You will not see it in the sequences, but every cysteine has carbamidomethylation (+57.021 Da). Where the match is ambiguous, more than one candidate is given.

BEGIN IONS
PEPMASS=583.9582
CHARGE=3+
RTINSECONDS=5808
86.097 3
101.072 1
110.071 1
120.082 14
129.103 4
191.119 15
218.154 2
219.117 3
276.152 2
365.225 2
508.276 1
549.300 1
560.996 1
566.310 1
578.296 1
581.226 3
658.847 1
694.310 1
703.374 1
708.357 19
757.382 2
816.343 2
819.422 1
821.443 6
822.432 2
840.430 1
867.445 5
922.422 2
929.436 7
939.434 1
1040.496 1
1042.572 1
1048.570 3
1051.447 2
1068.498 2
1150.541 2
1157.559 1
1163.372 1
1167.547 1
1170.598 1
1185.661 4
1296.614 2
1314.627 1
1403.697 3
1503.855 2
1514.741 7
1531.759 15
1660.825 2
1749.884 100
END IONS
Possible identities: {"AFQSMHNLLDEVFKA": 0.99}
Chemical formula: C79H120N20O23S
Precursor error: -1.6 ppm
Intensity explained: 82%
Bonds covered: 11 of 14
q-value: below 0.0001
Species: Pseudomonas fluorescens
Neutral mass: 1748.853 Da
Residues whose order the peaks leave open: A1-F2, M5-H6, E11-V12
Fragment annotation:
mz,ion
1749.884,p
708.357,y6
191.119,a2
1531.759,y13
120.082,imm. F
929.436,b8
1514.741,y13-17
821.443,y7
1403.697,y12
219.117,b2
86.097,imm. L/I
1048.570,y9
365.225,y3
757.382,y13-18^2
1660.825,b14
816.343,b7
218.154,y2
101.072,imm. Q
658.847,y11^2
1157.559,b10
110.071,imm. H
578.296,p-17^3

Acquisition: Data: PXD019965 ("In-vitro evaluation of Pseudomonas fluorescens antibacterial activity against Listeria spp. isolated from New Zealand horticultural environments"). The sample analysed here came from Pseudomonas fluorescens. Recorded for this sample: material: cells; medium: BHI broth; time: 24 h growth; extract: whole-cell lysate, tryptic digest. Proteolysis was carried out with trypsin. The mass spectrometer used for acquisition was TripleTOF 6600.